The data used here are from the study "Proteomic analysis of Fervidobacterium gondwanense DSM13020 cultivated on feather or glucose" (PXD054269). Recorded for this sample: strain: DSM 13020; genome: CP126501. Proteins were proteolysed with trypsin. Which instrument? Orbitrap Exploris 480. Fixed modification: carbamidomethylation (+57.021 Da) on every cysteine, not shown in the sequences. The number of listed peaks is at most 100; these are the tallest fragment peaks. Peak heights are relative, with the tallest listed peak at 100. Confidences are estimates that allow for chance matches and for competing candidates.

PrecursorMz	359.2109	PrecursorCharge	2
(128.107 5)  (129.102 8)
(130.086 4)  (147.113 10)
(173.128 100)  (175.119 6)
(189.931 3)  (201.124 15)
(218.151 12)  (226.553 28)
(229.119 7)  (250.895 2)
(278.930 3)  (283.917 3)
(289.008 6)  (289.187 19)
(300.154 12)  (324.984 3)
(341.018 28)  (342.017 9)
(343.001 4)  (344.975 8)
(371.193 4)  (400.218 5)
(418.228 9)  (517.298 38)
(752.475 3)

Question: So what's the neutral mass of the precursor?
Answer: Evaluating 2 × (m/z − 1.00728) gives 716.407 Da.

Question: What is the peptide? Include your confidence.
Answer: {"SIVEAAK": "good", "SLIDAAK": "speculative"}

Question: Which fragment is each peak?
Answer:
y1+ 147.113
y2+ 218.151
y3+ 289.187
y4+ 418.228
y5+ 517.298
b2+ 201.124
y1-H2O+ 129.102
y1-NH3+ 130.086
y4-H2O+ 400.218
a2+ 173.128
internal-VE 229.119
internal-VEA 300.154
internal-VEAA 371.193

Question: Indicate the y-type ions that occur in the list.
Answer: y1, y2, y3, y4 and y5.

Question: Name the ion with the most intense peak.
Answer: m/z 173.128 is a2+: the first 2 residues (SI), charge 1+, minus CO.

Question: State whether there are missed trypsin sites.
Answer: No site was missed.